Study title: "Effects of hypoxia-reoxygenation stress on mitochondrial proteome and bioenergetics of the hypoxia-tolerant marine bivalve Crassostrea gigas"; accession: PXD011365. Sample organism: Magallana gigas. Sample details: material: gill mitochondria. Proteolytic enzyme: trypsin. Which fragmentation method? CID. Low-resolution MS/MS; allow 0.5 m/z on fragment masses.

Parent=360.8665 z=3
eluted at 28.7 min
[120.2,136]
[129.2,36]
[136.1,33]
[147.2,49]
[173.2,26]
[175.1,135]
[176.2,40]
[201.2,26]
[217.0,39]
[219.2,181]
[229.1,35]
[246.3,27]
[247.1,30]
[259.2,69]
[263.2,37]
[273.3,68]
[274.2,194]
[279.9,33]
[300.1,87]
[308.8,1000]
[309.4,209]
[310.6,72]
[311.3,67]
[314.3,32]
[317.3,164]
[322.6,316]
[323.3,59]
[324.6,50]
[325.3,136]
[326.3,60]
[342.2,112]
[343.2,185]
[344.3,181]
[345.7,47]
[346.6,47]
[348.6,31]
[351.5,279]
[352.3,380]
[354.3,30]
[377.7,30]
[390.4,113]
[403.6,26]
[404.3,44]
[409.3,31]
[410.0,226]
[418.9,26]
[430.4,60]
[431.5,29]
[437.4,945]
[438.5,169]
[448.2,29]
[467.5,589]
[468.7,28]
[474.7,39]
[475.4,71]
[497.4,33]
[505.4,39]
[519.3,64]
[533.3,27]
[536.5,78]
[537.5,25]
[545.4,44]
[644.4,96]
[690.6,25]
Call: FDKGPVYVR (confidence 99%)
Mods: none
Error: +1.2 ppm
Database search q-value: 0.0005
Protein match: G8 domain-containing protein (A0A8W8NM56)
Location: 755-763
Species: Magallana gigas
Neutral mass: 1079.578 Da
Peaks accounted for: 175.1 is y1, 274.2 is y2, 437.4 is y3, 219.2 is y3^2, 317.3 is y5^2, 345.7 is y6^2, 410.0 is y7^2, 467.5 is y8^2, 263.2 is b2, 545.4 is b5, 644.4 is b6, 322.6 is b6^2, 120.2 is Imm-F, 136.1 is Imm-Y, 438.5 is y3+i